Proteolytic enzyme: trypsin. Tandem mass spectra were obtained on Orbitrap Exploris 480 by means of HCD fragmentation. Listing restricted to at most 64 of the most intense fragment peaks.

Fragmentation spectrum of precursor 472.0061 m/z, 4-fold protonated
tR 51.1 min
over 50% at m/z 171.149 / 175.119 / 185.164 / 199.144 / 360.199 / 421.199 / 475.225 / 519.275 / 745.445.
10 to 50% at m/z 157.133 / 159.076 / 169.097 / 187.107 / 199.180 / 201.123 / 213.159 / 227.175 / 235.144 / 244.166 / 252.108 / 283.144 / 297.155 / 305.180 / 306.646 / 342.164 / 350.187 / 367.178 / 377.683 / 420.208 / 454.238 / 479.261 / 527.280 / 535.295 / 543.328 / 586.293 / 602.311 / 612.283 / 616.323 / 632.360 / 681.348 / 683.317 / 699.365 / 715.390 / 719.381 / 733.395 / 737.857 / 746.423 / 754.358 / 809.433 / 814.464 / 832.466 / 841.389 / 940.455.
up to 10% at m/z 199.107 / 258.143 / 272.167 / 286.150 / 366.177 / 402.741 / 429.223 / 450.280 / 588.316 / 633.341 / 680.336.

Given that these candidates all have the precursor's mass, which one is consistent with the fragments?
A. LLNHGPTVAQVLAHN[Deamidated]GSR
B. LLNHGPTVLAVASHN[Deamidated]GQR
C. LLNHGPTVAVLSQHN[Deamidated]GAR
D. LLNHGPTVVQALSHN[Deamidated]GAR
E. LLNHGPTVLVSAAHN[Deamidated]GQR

LLNHGPTVLVSAAHN[Deamidated]GQR, labeled E. b and y ions matched in the spectrum: 7 for A, 12 for B, 9 for C, 7 for D and 17 for E.

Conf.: 99%
Peak identities:
* 159.076 = internal SA
* 169.097 = internal VS-H2O
* 175.119 = y1
* 185.164 = internal VL-CO
* 187.107 = internal VS
* 199.107 = internal PT
* 199.180 = a2
* 201.123 = internal TV
* 213.159 = internal VL
* 227.175 = b2
* 252.108 = internal NH
* 258.143 = internal VSA
* 286.150 = y2-NH3
* 306.646 = y5^2+
* 342.164 = y6^2+
* 360.199 = y3
* 377.683 = y7^2+
* 421.199 = y8^2+
* 475.225 = y4
* 527.280 = y10^2+
* 535.295 = b5
* 612.283 = y5
* 683.317 = y6
* 715.390 = b7-H2O
* 733.395 = b7
* 754.358 = y7
* 832.466 = b8
* 841.389 = y8
* 940.455 = y9